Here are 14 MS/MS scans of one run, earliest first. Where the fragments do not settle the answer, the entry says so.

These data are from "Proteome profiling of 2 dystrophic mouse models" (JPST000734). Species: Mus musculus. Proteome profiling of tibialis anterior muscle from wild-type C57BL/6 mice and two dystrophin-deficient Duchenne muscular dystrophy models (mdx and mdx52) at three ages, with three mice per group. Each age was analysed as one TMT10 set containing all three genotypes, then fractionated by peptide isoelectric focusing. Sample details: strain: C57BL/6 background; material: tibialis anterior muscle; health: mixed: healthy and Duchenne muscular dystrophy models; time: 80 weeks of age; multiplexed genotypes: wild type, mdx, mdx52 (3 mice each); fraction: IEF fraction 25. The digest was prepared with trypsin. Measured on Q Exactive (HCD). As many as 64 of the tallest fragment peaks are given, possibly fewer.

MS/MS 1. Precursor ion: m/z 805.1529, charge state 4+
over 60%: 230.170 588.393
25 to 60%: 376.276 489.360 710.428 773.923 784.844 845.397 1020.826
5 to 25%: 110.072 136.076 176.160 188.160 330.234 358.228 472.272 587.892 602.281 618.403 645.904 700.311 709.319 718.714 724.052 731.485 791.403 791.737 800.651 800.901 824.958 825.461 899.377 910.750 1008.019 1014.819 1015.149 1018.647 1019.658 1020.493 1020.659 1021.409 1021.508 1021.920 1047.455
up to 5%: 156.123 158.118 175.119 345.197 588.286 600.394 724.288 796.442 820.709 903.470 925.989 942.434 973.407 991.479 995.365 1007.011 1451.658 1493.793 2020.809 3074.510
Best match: (+229.16)-QNGSNDSDRYSDNDEDSK(+229.16)IELK(+229.16) with an M+1 precursor
Posterior probability: 99%
Molecular formula: C124[13C]12H217N34[15N]3O52
Share of listed intensity explained: 63%
Backbone bonds with an ion: 14 of 21
Peak annotations: y1 = 376.276, y2 = 489.360, y3 = 618.403, y4 = 731.485, y6^2 = 588.393, y7^2 = 645.904, y8^2 = 710.428, y10^2 = 824.958, y12^2 = 925.989, y14^3 = 724.052, y16^3 = 791.403, b1 = 358.228, b2 = 472.272, b6 = 845.397, b8 = 1047.455, b9^2 = 602.281, b12^2 = 784.844, b14^2 = 899.377, b16^2 = 1021.409, y3-18 = 600.394, a1 = 330.234, precursor-17^4 = 800.651, imm(Y) = 136.076, intact tag = 230.170, y16^3 M+1 = 791.737, precursor-17^4 M+1 = 800.901, y10^2 M+1 = 825.461

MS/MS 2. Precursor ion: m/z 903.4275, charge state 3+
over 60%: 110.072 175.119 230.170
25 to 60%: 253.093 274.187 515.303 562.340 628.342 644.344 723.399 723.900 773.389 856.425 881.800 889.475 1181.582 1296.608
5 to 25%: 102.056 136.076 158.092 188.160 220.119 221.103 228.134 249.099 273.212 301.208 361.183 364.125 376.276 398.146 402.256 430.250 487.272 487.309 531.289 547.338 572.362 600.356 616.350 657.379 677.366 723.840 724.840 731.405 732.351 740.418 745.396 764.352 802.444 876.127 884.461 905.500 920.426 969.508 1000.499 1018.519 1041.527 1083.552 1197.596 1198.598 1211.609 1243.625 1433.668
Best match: (+229.16)-GK(+100.02)EEM(+15.99)LNQHDYESASLQEVR
Posterior probability: 90%
Molecular formula: C110[13C]4H179N30[15N]O43S
Share of listed intensity explained: 63%
Backbone bonds with an ion: 14 of 19
Peak annotations: y1 = 175.119, y2 = 274.187, y4 = 531.289, y6 = 731.405, y7 = 802.444, y8 = 889.475, y9 = 1018.519, y10 = 1181.582, y11 = 1296.608, y12 = 1433.668, b2 = 515.303, b3 = 644.344, b4 = 773.389, b5 = 920.426, b10^2 = 764.352, y1-17 = 158.092, y9-18 = 1000.499, b5-64 = 856.425, b6-64 = 969.508, b7-64 = 1083.552, b8-64 = 1211.609, a2 = 487.309, a3 = 616.350, a4 = 745.396, int(LN) = 228.134, int(HD) = 253.093, imm(E) = 102.056, imm(H) = 110.072, imm(Y) = 136.076, intact tag = 230.170

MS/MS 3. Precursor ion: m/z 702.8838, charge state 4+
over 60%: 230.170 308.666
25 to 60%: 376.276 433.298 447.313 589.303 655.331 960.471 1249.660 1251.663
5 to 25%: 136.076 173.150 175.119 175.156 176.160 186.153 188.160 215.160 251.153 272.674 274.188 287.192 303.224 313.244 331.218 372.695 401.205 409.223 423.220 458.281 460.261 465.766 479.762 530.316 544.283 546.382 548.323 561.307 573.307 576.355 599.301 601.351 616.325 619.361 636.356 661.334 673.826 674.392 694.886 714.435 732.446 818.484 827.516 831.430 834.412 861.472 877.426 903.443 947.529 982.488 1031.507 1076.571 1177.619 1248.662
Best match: (+229.16)-RDDQTLESGDK(+229.16)YD(-18.01)IIADGK(+229.16)
Posterior probability: 70%
Next best: (+229.16)-RDDQTLESGD(-18.01)K(+229.16)YDIIADGK(+229.16) (prob. 10%); none of these (prob. 20%)
Localization is not certain.
Peak annotations, assuming the first: y1 = 376.276, y2 = 433.298, y3 = 548.323, y4 = 619.361, y5 = 732.446, y12^2 = 861.472, b2^2 = 251.153, b3 = 616.325, b3^2 = 308.666, b4^2 = 372.695, b5^2 = 423.220, b6^2 = 479.762, b7^2 = 544.283, b10^2 = 673.826, b13^2 = 982.488, b13^3 = 655.331, y3-18 = 530.316, y4-18 = 601.351, y5-18 = 714.435, y6-18 = 827.516, b3-17 = 599.301, int(DK(+229.16)Y) = 636.356, imm(Y) = 136.076, intact tag = 230.170

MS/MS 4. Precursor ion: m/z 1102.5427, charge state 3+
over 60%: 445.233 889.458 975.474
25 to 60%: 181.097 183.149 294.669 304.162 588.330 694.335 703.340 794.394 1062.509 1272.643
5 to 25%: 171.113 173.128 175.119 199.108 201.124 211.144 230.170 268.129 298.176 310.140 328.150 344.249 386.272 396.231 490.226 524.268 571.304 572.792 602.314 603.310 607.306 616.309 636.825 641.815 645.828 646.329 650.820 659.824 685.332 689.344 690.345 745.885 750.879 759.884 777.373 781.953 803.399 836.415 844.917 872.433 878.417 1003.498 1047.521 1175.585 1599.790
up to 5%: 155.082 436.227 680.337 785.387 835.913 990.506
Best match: (+229.16)-RSN(+0.98)SVDTGPSSSLSTPTEPLSPTSSLGEER
Posterior probability: 98%
Molecular formula: C133[13C]4H226N37[15N]O56
Share of listed intensity explained: 89%
Backbone bonds with an ion: 23 of 29
Peak annotations: y1 = 175.119, y2 = 304.162, y4 = 490.226, y5 = 603.310, y6 = 690.345, y7 = 777.373, y8 = 878.417, y9 = 975.474, y10 = 1062.509, y11 = 1175.585, y12 = 1272.643, y12^2 = 636.825, y15 = 1599.790, b1 = 386.272, b3 = 588.330, b3^2 = 294.669, b6 = 889.458, b6^2 = 445.233, b7 = 990.506, b8 = 1047.521, b8^2 = 524.268, b9^2 = 572.792, b10^2 = 616.309, b11^2 = 659.824, b12^2 = 703.340, b13^2 = 759.884, b14^2 = 803.399, b3-17 = 571.304, b6-17 = 872.433, b6-18^2 = 436.227, b10-18^2 = 607.306, b11-18^2 = 650.820, b12-18^2 = 694.335, b13-18^2 = 750.879, b14-18^2 = 794.394, b15-18^2 = 844.917, int(GP) = 155.082, int(LG) = 171.113, int(SL-28) = 173.128, int(TP-18) = 181.097, int(PL-28) = 183.149, int(TP) = 199.108, int(SL) = 201.124, int(PL) = 211.144, int(PLS) = 298.176, int(PTE-18) = 310.140, int(PTE) = 328.150, intact tag = 230.170

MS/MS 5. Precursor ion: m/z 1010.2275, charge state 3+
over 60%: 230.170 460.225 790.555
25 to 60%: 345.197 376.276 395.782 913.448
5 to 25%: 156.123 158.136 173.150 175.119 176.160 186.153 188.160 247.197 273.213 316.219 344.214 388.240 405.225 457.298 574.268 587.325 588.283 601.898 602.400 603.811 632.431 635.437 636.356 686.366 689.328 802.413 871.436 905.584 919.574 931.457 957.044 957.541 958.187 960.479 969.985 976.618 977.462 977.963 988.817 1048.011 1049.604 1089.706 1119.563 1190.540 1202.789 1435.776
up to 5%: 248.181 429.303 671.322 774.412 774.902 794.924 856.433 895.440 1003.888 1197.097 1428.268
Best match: (+229.16)-DDQTLESGDK(+229.16)YDIIADGK(+229.16)K(+229.16) with an M+1 precursor
Posterior probability: 99%
Molecular formula: C121[13C]16H223N27[15N]4O44
Share of listed intensity explained: 65%
Backbone bonds with an ion: 13 of 18
Peak annotations: y1 = 376.276, y3 = 790.555, y3^2 = 395.782, y4 = 905.584, y5 = 976.618, y6 = 1089.706, y7 = 1202.789, y7^2 = 601.898, y10^2 = 919.574, b1 = 345.197, b2 = 460.225, b3 = 588.283, b4 = 689.328, b5 = 802.413, b6 = 931.457, b9 = 1190.540, b12^2 = 913.448, b13^2 = 969.985, b16^2 = 1119.563, b4-18 = 671.322, precursor-18^3 = 1003.888, int(DK(+229.16)Y) = 636.356, intact tag = 230.170, y7^2 M+1 = 602.400

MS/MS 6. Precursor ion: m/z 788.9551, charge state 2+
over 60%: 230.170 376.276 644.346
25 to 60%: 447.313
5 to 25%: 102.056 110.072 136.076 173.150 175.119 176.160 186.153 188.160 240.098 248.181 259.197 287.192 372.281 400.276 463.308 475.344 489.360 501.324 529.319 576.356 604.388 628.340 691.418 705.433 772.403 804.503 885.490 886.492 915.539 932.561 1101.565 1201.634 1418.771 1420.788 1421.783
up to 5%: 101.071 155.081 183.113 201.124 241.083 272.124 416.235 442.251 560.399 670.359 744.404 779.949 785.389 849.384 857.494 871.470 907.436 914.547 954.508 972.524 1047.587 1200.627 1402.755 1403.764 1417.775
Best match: (+229.16)-GLM(+31.99)EVLPEAK(+229.16)
Posterior probability: 80%
Next best: (+229.16)-GLEM(+31.99)VLPEAK(+229.16) (prob. 5%); none of these (prob. 15%)
Two adjacent residues could be the other way round.
Peak annotations, assuming the first: y1 = 376.276, y2 = 447.313, y3 = 576.356, b1 = 287.192, b2 = 400.276, b9 = 1201.634, b6-18 = 886.492, a1 = 259.197, a2 = 372.281, precursor-18^2 = 779.949, imm(E) = 102.056, intact tag = 230.170

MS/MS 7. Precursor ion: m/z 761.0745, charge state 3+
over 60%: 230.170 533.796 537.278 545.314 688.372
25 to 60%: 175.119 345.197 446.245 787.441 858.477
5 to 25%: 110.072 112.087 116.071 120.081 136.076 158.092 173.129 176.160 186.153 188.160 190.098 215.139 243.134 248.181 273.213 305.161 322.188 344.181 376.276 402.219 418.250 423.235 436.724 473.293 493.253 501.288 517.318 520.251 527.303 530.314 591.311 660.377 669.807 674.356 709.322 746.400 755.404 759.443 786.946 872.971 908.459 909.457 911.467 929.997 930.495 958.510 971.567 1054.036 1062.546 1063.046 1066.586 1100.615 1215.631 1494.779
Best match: (+229.16)-DTVE(+14.02)VALEDK(+229.16)GDNTFR
Posterior probability: 90%
Molecular formula: C93[13C]8H163N23[15N]2O34
Share of listed intensity explained: 80%
Backbone bonds with an ion: 14 of 15
Peak annotations: y1 = 175.119, y2 = 322.188, y3 = 423.235, y4 = 537.278, y6 = 709.322, y7 = 1066.586, y7^2 = 533.796, y8^2 = 591.311, y11 = 1494.779, b1 = 345.197, b2 = 446.245, b3 = 545.314, b4 = 688.372, b5 = 787.441, b6 = 858.477, b7 = 971.567, b9 = 1215.631, b10^2 = 786.946, b12^2 = 872.971, b13^2 = 929.997, y1-17 = 158.092, y2-17 = 305.161, y4-17 = 520.251, b3-18 = 527.303, a2 = 418.250, a3 = 517.318, a4 = 660.377, a5 = 759.443, precursor-17^3 = 755.404, int(VE(+14.02)-28) = 215.139, int(VE(+14.02)) = 243.134, int(TVE(+14.02)) = 344.181, int(DK(+229.16)) = 473.293, int(DK(+229.16)G) = 530.314, imm(R-17) = 112.087, imm(F) = 120.081, intact tag = 230.170, b13^2 M+1 = 930.495

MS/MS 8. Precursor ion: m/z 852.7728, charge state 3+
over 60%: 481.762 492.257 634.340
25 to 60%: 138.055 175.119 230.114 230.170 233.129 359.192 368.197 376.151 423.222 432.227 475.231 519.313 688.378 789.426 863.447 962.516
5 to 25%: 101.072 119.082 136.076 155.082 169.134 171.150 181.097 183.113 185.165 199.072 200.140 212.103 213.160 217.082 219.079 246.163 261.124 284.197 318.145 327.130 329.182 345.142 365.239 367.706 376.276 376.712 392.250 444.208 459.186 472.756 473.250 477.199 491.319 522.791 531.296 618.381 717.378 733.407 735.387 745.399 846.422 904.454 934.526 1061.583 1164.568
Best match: (+229.16)-W(+3.99)VDTQVVLAM(+15.99)PYDTPVPGYR
Posterior probability: 90%
Molecular formula: C114[13C]4H179N26[15N]O34S
Share of listed intensity explained: 67%
Backbone bonds with an ion: 12 of 19
Peak annotations: y1 = 175.119, y4 = 492.257, y6 = 688.378, y7 = 789.426, y8 = 904.454, y10 = 1164.568, b2 = 519.313, b3 = 634.340, b4 = 735.387, b5 = 863.447, b6 = 962.516, b7 = 1061.583, y4-17 = 475.231, b4-18 = 717.378, b5-17 = 846.422, a1 = 392.250, a2 = 491.319, a6 = 934.526, int(PG) = 155.082, int(VL-28) = 185.165, int(DT-18) = 199.072, int(TQ-18) = 212.103, int(VL) = 213.160, int(DT) = 217.082, int(AM(+15.99)) = 219.079, int(TQ) = 230.114, int(PY-28) = 233.129, int(PY) = 261.124, int(VLA) = 284.197, int(PGY) = 318.145, int(DTQ-18) = 327.130, int(TQV) = 329.182, int(DTQ) = 345.142, int(PYD) = 376.151, int(VDTQ) = 444.208, int(PYDT) = 477.199, imm(Q) = 101.072, imm(Y) = 136.076, intact tag = 230.170

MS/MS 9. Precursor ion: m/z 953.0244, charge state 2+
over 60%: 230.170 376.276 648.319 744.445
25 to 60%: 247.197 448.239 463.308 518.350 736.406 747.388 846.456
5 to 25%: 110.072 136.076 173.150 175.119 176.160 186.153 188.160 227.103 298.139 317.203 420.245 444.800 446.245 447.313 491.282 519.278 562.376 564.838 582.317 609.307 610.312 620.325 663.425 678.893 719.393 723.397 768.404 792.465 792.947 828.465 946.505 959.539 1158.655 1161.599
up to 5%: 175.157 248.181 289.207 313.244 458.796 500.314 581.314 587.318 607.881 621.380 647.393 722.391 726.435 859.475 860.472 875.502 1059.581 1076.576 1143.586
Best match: (+229.16)-W(+31.99)AEVVLSDPEAAK(+229.16)
Posterior probability: 90%
Molecular formula: C80[13C]8H139N17[15N]2O27
Share of listed intensity explained: 65%
Backbone bonds with an ion: 12 of 12
Peak annotations: y1 = 376.276, y2 = 447.313, y3 = 518.350, y4 = 647.393, y5 = 744.445, y6 = 859.475, y7 = 946.505, y8 = 1059.581, y9 = 1158.655, b1 = 448.239, b2 = 519.278, b3 = 648.319, b4 = 747.388, b5 = 846.456, b6 = 959.539, b8 = 1161.599, y5-18 = 726.435, b8-18 = 1143.586, a1 = 420.245, a2 = 491.282, a3 = 620.325, a4 = 719.393, int(PE) = 227.103, int(PEA) = 298.139, intact tag = 230.170

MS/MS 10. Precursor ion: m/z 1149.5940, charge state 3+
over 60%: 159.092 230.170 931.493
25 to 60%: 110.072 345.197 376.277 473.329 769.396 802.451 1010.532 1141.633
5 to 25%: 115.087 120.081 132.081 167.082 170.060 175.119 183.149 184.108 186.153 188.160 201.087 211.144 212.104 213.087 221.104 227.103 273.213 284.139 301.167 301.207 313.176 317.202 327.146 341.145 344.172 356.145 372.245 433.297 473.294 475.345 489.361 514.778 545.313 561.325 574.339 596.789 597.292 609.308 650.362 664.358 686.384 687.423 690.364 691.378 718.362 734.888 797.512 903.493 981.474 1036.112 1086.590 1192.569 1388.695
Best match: (+229.16)-AATTLDEPIWRAELASTPVPNPDHQESLR with an M+3 precursor
Posterior probability: 90%
Molecular formula: C148[13C]4H240N41[15N]O49
Share of listed intensity explained: 59%
Backbone bonds with an ion: 13 of 28
Peak annotations: y1 = 175.119, y6 = 769.396, y8 = 981.474, y10 = 1192.569, y10^2 = 596.789, y12 = 1388.695, b1 = 301.207, b2 = 372.245, b3 = 473.294, b4 = 574.339, b5 = 687.423, b6 = 802.451, b7 = 931.493, b9 = 1141.633, b8-18 = 1010.532, a1 = 273.213, a7 = 903.493, int(PI-28) = 183.149, int(PN-28) = 184.108, int(AE) = 201.087, int(PI) = 211.144, int(PN) = 212.104, int(PD) = 213.087, int(EP) = 227.103, imm(H) = 110.072, imm(W) = 159.092, intact tag = 230.170, y10^2 M+1 = 597.292

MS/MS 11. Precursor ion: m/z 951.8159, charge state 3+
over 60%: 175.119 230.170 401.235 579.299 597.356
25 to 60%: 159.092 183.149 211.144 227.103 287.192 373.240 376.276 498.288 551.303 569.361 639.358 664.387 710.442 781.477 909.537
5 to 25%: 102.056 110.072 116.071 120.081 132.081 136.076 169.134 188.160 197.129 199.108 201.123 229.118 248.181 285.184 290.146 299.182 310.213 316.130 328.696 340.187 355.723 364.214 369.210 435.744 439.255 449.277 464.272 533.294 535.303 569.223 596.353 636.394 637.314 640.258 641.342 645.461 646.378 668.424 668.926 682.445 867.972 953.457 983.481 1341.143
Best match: (+229.16)-GNPVIAQWEEVEDASEE(+14.02)APLRDR
Posterior probability: 65%
Next best: (+229.16)-GNPVIAQWEEVEDASE(+14.02)EAPLRDR (prob. 20%); none of these (prob. 15%)
Localization is not certain.
Peak annotations, assuming the first: y1 = 175.119, y2 = 290.146, y5^2 = 328.696, y6^2 = 364.214, y7^2 = 435.744, y10^2 = 579.299, b1 = 287.192, b2 = 401.235, b3 = 498.288, b4 = 597.356, b5 = 710.442, b6 = 781.477, b7 = 909.537, y5-17 = 639.358, a2 = 373.240, a4 = 569.361, a5 = 682.445, int(PV-28) = 169.134, int(PL-28) = 183.149, int(PV) = 197.129, int(EV-28) = 201.123, int(PL) = 211.144, int(EV) = 229.118, int(PVI) = 310.213, int(WE) = 316.130, imm(E) = 102.056, imm(W) = 159.092, intact tag = 230.170

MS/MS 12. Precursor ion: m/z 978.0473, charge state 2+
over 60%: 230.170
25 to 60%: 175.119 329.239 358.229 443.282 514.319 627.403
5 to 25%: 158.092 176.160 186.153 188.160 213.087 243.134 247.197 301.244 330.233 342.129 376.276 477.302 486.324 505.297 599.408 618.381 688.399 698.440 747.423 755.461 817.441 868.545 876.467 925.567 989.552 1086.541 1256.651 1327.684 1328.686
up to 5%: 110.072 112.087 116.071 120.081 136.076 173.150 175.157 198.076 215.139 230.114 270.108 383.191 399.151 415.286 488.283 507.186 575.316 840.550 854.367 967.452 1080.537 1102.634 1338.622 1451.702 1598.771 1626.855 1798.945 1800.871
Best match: (+229.16)-VNALAGLGPDELSALER with an M+1 precursor
Posterior probability: 99%
Molecular formula: C82[13C]4H145N22[15N]O28
Share of listed intensity explained: 68%
Backbone bonds with an ion: 13 of 16
Peak annotations: y1 = 175.119, y4 = 488.283, y5 = 575.316, y6 = 688.399, y7 = 817.441, y10 = 1086.541, y12 = 1256.651, y13 = 1327.684, b1 = 329.239, b2 = 443.282, b3 = 514.319, b4 = 627.403, b5 = 698.440, b6 = 755.461, b7 = 868.545, b8 = 925.567, y1-17 = 158.092, a1 = 301.244, a2 = 415.286, a3 = 486.324, a4 = 599.408, a7 = 840.550, int(PD) = 213.087, int(EL-28) = 215.139, int(EL) = 243.134, int(GPD) = 270.108, int(PDE) = 342.129, int(LGPD) = 383.191, int(GPDE) = 399.151, imm(R-17) = 112.087, intact tag = 230.170, y13 M+1 = 1328.686

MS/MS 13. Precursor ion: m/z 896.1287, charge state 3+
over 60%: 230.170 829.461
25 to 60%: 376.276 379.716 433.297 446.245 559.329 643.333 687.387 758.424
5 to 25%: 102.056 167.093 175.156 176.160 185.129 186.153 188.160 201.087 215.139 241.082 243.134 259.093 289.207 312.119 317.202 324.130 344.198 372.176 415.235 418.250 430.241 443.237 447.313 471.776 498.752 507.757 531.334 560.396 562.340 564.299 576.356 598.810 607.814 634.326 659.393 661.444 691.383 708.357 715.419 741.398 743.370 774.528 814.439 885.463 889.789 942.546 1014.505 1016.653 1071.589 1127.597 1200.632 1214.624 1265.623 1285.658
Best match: no reliable match

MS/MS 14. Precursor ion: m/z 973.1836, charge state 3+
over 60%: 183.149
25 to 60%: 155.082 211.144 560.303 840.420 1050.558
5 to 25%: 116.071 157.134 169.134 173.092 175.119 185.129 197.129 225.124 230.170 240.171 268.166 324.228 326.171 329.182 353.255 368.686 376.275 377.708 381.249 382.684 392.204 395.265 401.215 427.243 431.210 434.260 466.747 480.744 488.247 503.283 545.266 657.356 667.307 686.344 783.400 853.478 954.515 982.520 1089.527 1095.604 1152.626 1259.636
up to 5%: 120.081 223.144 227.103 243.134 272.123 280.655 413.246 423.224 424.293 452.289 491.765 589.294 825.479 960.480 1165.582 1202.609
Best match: unknown